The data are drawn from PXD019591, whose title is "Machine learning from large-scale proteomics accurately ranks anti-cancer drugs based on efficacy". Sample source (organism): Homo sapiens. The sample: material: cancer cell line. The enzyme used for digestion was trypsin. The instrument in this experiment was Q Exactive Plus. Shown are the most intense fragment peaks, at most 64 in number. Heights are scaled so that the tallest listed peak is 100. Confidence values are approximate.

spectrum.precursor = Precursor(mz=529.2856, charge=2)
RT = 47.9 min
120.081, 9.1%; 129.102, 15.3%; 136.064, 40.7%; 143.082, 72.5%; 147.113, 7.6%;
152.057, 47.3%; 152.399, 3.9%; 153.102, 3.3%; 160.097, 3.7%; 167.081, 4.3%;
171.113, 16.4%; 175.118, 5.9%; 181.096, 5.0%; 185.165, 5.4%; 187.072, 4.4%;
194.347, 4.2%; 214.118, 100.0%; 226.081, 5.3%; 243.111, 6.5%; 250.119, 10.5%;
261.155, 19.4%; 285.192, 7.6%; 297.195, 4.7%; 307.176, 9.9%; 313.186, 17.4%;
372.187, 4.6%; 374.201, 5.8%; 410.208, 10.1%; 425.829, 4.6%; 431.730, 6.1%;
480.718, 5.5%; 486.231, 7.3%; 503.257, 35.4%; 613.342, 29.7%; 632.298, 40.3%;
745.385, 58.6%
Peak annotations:
- 129.10: y1-H2O
- 143.08: b1
- 147.11: y1
- 171.11: AV internal
- 214.12: b2
- 243.11: NQ internal
- 261.16: y2
- 285.19: a3
- 313.19: b3
- 372.19: y3-NH3
- 486.23: y4-NH3
- 503.26: y4
- 632.30: y5
- 745.39: y6
Leading candidate: [Carbamyl]-VAVLENQNK - 90%
Modifications: carbamylation on the N-terminus | Formula: C44H76N14O16 | Monoisotopic mass: 1056.5564 Da | Mass error: +0.3 ppm | Share of listed intensity explained: 64% | Backbone bonds with an ion: 7 of 8 | Observed mass: 1056.557 Da | Order taken from the database: N6-Q7